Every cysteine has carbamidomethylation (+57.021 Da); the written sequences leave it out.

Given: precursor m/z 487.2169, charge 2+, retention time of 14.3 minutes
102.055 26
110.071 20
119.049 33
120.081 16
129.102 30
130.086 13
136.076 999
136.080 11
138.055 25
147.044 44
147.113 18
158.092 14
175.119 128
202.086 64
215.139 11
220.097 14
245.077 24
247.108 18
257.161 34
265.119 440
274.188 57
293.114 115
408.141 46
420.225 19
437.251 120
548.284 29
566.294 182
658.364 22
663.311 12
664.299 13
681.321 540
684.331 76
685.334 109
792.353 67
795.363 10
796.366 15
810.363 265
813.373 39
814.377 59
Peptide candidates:
1) YEDEYVR: 99%
Modifications: none | Monoisotopic mass: 972.4189 Da | Intensity explained: 83% | Bonds covered: 6 of 6 | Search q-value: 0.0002 | Precursor neutral mass: 972.419 Da
Peaks accounted for:
102.055 26 immonium E
110.071 20 ?
119.049 33 ?
120.081 16 ?
129.102 30 ?
130.086 13 ?
136.076 999 immonium Y
136.080 11 ?
138.055 25 ?
147.044 44 ?
147.113 18 ?
158.092 14 y1-NH3
175.119 128 y1
202.086 64 ?
215.139 11 ?
220.097 14 ?
245.077 24 int ED
247.108 18 ?
257.161 34 y2-NH3
265.119 440 a2
274.188 57 y2
293.114 115 b2
408.141 46 b3
420.225 19 y3-NH3
437.251 120 y3
548.284 29 y4-H2O
566.294 182 y4
658.364 22 ?
663.311 12 y5-H2O
664.299 13 y5-NH3
681.321 540 y5
684.331 76 ?
685.334 109 ?
792.353 67 y6-H2O
795.363 10 ?
796.366 15 ?
810.363 265 y6
813.373 39 ?
814.377 59 ?

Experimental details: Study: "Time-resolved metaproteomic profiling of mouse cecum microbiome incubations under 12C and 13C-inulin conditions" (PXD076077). Digestion protease: trypsin. The instrument in this experiment was Orbitrap Fusion; ions were fragmented by HCD.